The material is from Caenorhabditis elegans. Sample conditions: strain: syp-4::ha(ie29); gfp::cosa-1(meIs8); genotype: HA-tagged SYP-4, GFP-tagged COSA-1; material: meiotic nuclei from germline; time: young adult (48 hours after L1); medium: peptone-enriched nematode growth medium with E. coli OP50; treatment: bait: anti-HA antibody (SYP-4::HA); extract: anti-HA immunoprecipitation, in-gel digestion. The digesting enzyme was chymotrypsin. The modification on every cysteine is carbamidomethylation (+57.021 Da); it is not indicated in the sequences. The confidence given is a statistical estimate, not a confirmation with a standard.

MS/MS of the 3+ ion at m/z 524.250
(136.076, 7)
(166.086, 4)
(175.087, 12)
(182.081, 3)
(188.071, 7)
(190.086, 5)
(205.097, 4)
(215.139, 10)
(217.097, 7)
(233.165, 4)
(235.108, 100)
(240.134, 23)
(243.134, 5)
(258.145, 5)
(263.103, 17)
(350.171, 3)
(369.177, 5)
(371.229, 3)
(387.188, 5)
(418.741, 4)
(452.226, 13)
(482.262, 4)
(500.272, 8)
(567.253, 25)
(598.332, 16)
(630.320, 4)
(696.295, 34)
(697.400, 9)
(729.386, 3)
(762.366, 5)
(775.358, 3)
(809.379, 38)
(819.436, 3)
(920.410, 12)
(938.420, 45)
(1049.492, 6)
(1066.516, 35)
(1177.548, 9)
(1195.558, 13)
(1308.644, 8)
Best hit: DFIEKELEDRNY (confidence 0.99)
Elemental formula: C69H103N17O25; Calculated mass: 1569.7311 Da; Share of listed intensity explained: 82%; Cleavages seen: 9 of 11; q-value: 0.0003; Protein's organism: Caenorhabditis elegans; Precursor neutral mass: 1569.728 Da
Peak identities: 182.081 = y1, 452.226 = y3, 567.253 = y4, 696.295 = y5, 809.379 = y6, 938.420 = y7, 1066.516 = y8, 1195.558 = y9, 1308.644 = y10, 263.103 = b2, 762.366 = b6, 920.410 = y7-H2O, 1049.492 = y8-NH3, 1177.548 = y9-H2O, 235.108 = a2, 215.139 = internal IE-CO, 240.134 = internal EK-H2O, 243.134 = internal IE, 258.145 = internal EK, 369.177 = internal EKE-H2O, 371.229 = internal IEK, 387.188 = internal EKE, 500.272 = internal IEKE, 136.076 = Imm-Y